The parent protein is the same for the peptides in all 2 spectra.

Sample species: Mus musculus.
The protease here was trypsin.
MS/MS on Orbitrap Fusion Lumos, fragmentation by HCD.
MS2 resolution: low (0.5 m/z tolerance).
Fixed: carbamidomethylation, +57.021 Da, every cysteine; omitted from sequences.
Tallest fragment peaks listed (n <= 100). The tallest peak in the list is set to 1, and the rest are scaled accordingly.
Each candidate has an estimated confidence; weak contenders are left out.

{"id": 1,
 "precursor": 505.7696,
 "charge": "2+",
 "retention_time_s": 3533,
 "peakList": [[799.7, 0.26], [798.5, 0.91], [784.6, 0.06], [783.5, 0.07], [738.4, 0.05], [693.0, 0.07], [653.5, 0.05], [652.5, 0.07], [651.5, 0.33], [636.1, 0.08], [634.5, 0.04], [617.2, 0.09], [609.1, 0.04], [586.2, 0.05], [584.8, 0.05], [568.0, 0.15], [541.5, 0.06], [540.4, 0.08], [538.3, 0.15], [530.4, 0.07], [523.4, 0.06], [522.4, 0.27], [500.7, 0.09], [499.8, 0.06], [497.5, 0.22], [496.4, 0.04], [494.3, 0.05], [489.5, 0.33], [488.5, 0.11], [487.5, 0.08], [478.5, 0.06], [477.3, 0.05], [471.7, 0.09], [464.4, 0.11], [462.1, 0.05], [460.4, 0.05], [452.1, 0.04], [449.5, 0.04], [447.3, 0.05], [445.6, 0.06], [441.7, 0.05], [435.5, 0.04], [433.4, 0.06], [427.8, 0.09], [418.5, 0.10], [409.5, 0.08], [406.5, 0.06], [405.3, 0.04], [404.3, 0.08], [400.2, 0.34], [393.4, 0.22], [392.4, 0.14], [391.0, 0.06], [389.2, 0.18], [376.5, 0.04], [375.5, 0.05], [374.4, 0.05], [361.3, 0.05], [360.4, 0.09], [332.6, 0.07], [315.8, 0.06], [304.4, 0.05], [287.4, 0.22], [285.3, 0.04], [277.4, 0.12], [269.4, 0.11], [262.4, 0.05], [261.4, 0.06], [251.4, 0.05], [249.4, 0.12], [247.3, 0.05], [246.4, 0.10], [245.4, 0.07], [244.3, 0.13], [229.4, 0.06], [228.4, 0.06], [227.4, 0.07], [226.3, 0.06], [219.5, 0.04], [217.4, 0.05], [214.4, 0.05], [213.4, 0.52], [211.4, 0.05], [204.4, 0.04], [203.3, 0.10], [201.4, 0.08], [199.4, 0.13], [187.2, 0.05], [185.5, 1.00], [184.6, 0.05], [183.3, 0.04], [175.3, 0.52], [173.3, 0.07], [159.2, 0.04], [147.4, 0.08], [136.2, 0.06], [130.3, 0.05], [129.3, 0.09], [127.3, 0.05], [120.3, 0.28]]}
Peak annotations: 175.3 y1 +R; 246.4 y2 +A; 393.4 y3 +F; 522.4 y4 +E; 651.5 y5 +E; 798.5 y6 +F; 400.2 y6++; 213.4 b2 +LV; 360.4 b3 +F; 489.5 b4 +E; 185.5 a2; 120.3 F immonium; 523.4 y4 isotope; 652.5 y5 isotope; 799.7 y6 isotope
Putative peptide: LVFEEFAR 0.99

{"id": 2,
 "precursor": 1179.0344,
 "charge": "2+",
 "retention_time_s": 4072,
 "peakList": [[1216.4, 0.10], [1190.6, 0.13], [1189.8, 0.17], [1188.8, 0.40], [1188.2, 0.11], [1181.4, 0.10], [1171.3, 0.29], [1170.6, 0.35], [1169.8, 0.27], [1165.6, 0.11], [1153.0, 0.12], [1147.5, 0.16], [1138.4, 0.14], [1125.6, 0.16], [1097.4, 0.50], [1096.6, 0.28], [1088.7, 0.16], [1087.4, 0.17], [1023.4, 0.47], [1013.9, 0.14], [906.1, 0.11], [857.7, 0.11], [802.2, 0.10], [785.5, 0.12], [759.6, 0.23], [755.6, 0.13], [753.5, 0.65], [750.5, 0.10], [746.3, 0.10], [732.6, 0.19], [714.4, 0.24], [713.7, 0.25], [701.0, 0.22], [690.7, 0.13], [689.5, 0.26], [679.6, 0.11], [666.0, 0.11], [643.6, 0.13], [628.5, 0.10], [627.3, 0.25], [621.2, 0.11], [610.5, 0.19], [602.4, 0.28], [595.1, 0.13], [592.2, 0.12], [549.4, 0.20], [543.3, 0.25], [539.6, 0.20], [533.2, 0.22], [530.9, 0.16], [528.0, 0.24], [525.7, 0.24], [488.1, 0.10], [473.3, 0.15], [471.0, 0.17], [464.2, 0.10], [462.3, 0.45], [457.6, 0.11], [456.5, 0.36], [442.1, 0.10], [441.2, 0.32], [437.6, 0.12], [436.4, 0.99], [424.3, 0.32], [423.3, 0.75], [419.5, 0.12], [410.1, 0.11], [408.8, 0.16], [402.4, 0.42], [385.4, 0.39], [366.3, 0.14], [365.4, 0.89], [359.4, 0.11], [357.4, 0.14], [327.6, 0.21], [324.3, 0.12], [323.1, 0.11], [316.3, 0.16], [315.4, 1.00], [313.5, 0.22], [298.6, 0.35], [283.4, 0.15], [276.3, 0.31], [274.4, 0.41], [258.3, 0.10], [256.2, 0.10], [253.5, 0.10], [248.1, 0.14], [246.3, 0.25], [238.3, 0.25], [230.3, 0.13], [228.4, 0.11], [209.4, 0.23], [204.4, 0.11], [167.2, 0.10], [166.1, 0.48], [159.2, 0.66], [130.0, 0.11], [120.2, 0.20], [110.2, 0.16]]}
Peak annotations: 166.1 y1 +F; 313.5 y2 +F; 441.2 y3 +Q; 627.3 y4 +W; 785.5 y6 +AS; 1169.8 y10; 228.4 b2 +VQ; 365.4 b3 +H; 436.4 b4 +A; 759.6 b7 +PPE; 1188.8 b11; 1023.4 b19++; 423.3 y3-H2O; 419.5 b4-NH3; 110.2 H immonium; 120.2 F immonium; 159.2 W immonium; 366.3 b3 isotope; 437.6 b4 isotope; 442.1 y3 isotope; 628.5 y4 isotope; 1189.8 b11 isotope
Putative peptide: VQHAPPEM[Oxidation]GPQPSAEASWQFF 0.99

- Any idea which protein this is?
  S-arrestin (Sag, P20443).

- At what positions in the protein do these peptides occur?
  VQHAPPEMGPQPSAEASWQFF (178-198), LVFEEFAR (374-381).

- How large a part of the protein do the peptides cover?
  29 of the 403 residues, or 7%.